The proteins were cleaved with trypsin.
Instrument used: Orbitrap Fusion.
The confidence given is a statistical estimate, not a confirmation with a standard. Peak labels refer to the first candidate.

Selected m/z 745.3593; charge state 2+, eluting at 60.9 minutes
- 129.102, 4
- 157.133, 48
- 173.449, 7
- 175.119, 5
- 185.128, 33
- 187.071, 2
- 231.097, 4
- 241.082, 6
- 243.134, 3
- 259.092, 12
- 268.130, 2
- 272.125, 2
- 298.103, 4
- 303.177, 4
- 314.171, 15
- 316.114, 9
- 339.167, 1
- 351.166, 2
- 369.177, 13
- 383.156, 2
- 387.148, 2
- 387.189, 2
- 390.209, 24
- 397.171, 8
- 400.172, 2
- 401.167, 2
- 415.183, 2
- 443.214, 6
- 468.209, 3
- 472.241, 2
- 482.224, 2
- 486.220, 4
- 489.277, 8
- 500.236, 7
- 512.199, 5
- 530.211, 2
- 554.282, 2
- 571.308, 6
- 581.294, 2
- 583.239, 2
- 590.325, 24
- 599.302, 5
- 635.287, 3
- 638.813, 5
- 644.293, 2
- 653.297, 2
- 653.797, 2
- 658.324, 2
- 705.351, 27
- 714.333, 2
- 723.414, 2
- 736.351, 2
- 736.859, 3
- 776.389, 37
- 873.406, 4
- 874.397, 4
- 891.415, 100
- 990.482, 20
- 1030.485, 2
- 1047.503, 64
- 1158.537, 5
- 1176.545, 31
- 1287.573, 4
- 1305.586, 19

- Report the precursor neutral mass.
  M = (m/z − 1.00728) × 2 = 1488.704 Da.

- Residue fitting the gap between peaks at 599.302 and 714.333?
  The gap comes to 115.031. The residue that fits is aspartate (D), residue mass 115.027.

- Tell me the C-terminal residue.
  R, arginine.

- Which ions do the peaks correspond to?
  157.133 [a2]; 175.119 [y1]; 185.128 [b2]; 187.071 [int(EG)]; 231.097 [int(EE-CO)]; 241.082 [int(EE-H2O)]; 243.134 [int(IE)]; 259.092 [int(EE)]; 272.125 [int(GVD)]; 298.103 [int(EEG-H2O)]; 303.177 [y2]; 314.171 [b3]; 316.114 [int(EEG)]; 387.189 [int(ADTV)]; 390.209 [y3]; 401.167 [int(EGVD)]; 415.183 [int(EEGV)]; 443.214 [b4]; 472.241 [a5]; 482.224 [b5-H2O]; 489.277 [y4]; 500.236 [b5]; 571.308 [a6]; 581.294 [b6-H2O]; 590.325 [y5]; 599.302 [b6]; 644.293 [y12-H2O^2]; 653.297 [y12^2]; 653.797 [y12^2 isotope]; 705.351 [y6]; 714.333 [b7]; 736.351 [p-H2O^2]; 736.859 [p-H2O^2 isotope]; 776.389 [y7]; 873.406 [y8-H2O]; 874.397 [y8-NH3]; 891.415 [y8]; 990.482 [y9]; 1030.485 [y10-NH3]; 1047.503 [y10]; 1158.537 [y11-H2O]; 1176.545 [y11]; 1287.573 [y12-H2O]; 1305.586 [y12]

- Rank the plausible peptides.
  AIEEGVDADTVSQR
Chance of being right: 99%
Close rivals: none